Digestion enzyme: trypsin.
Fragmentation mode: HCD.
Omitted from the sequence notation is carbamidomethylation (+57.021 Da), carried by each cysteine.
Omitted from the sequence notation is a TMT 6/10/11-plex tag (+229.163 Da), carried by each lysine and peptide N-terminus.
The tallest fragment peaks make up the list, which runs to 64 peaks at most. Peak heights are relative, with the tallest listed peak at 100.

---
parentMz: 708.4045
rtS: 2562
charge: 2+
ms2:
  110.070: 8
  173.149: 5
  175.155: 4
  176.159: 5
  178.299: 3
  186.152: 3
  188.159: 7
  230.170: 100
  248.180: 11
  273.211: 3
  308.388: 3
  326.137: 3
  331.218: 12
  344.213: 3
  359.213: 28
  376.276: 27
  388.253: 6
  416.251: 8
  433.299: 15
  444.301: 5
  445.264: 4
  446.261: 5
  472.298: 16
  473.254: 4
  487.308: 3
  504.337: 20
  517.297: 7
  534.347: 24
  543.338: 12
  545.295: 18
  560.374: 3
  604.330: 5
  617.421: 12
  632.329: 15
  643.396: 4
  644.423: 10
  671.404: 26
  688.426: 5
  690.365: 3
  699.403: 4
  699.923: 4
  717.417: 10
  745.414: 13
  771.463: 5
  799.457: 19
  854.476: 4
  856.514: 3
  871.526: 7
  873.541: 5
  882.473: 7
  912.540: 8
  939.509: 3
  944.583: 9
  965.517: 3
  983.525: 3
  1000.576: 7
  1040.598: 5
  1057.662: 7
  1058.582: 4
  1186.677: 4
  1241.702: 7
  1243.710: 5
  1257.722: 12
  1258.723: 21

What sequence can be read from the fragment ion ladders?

The precursor ion (m/z 708.4045, charge 2+) has a neutral mass of 1414.794 Da.

The y series goes from the C-terminus, and its starting value is water plus a proton (19.018):
y1 376.276: +357.258 = K(+229.16)
y2 433.299: +57.023 = G
y3 534.347: +101.048 = T
y4 671.404: +137.057 = H
y6 871.526: +200.122 = perhaps L/I + S, or T + V (order unknown)
y7 1000.576: +129.050 = E
Between the last y ion and the whole peptide (MH+): 415.23 = W with the terminal +229.16

b fragments, read from the N-terminus, starting with one proton (1.007):
b1 416.251: +415.244 = W with the terminal +229.16
b2 545.295: +129.044 = E
b3 632.329: +87.034 = S
b4 745.414: +113.085 = L/I
b5 882.473: +137.059 = H
b6 983.525: +101.052 = T
End of the b ladder to MH+ - H2O: 414.27 = perhaps G + K(+229.16) (order unknown)

Spectrum assigned to WESLHTGK (calc. 1414.797 Da). The masses do not tell L from I, so that choice is not read from the ladders.

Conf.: confident, 99%
Peak assignments: 110.070 immonium H; 230.170 intact tag; 376.276 y1; 388.253 a1; 416.251 b1; 433.299 y2; 517.297 a2; 534.347 y3; 545.295 b2; 604.330 a3; 632.329 b3; 671.404 y4; 699.403 prec-H2O++; 717.417 a4; 745.414 b4; 854.476 a5; 871.526 y6; 882.473 b5; 965.517 b6-H2O; 983.525 b6; 1000.576 y7